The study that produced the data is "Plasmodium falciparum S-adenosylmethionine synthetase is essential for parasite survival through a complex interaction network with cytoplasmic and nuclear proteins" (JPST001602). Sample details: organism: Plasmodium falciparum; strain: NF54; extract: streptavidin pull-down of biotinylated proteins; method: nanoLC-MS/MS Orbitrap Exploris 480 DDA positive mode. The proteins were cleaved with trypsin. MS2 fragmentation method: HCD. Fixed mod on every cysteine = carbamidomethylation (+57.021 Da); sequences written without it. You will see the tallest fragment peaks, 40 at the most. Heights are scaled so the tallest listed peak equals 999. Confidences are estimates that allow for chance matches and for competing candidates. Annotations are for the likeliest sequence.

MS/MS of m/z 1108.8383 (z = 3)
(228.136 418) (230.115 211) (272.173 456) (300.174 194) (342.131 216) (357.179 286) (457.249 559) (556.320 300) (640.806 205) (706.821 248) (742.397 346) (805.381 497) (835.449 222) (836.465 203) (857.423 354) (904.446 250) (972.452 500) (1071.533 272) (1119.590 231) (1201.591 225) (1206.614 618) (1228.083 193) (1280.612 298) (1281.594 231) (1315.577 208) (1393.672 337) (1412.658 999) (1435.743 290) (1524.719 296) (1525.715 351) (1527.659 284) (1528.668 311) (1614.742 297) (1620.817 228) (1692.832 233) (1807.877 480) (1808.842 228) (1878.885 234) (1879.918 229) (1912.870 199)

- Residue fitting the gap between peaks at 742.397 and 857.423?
  Difference 115.026, in line with aspartate (D) (residue mass 115.027).

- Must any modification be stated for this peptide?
  No modifications to list.

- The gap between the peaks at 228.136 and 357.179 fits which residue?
  The distance between the peaks is 129.043, which fits the residue mass of glutamate (E), 129.043.

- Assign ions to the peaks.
  228.136,b2
272.173,y2
342.131,internal PDE
357.179,b3
457.249,y4
556.320,y5
640.806,b12²⁺
706.821,y12²⁺
742.397,y6
857.423,y7
972.452,y8
1071.533,y9
1280.612,b12
1315.577,y11
1393.672,b13
1412.658,y12
1524.719,b14
1525.715,b14 isotope
1527.659,y13
1528.668,y13 isotope
1912.870,b17

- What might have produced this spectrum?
  VQEIPHEGAFGDIMWSDPDEVDDWVANPR
Conf.: 0.99
Also possible: -

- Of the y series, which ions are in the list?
  y2, y4, y5, y6, y7, y8, y9, y11, y12 and y13.

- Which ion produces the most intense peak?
  Peak m/z 1412.658 -> y12: the last 12 residues (PDEVDDWVANPR), charge 1+.